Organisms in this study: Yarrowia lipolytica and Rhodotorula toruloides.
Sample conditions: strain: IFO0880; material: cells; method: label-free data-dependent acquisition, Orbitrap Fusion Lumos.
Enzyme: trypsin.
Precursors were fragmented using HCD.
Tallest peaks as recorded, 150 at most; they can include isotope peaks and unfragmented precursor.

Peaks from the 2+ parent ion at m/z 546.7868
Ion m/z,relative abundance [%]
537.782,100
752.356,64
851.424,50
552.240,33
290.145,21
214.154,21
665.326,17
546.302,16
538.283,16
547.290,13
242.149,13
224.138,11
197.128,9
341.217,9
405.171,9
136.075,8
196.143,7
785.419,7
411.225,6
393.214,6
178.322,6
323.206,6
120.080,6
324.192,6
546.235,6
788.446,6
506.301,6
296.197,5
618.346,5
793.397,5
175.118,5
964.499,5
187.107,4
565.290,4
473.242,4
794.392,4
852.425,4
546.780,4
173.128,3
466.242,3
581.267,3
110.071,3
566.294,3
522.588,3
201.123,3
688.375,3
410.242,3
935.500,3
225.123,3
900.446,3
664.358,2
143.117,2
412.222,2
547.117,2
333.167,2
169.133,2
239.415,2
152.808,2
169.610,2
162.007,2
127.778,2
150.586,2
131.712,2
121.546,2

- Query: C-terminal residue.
  It is arginine (R).

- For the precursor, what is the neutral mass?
  Evaluating 2 × (m/z − 1.00728) gives 1091.559 Da.

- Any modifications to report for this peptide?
  No modifications to list.

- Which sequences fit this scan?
  QLVSLFDDR (0.99)

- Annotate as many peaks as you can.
  175.118 = y1; 290.145 = y2; 405.171 = y3; 552.240 = y4; 665.326 = y5; 333.167 = y5 2+; 752.356 = y6; 851.424 = y7; 964.499 = y8; 242.149 = b2; 341.217 = b3; 224.138 = b2-H2O; 225.123 = b2-NH3; 323.206 = b3-H2O; 324.192 = b3-NH3; 410.242 = b4-H2O; 411.225 = b4-NH3; 785.419 = b7-H2O; 900.446 = b8-H2O; 214.154 = a2; 537.782 = precursor-H2O 2+; 173.128 = internal SL-CO; 187.107 = internal VS; 201.123 = internal SL; 120.080 = immonium F; 538.283 = precursor-H2O 2+ isotope; 852.425 = y7 isotope

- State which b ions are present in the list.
  b2 and b3.

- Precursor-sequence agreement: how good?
  The theoretical value, m/z 546.7878, yields a relative error of -1.9 ppm.

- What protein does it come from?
  eIF-2-alpha kinase activator GCN1 (Rt10032_c01g0019, A0A511K6M4, Rhodotorula toruloides), residues 2249 to 2257 (shared; other genes: 2).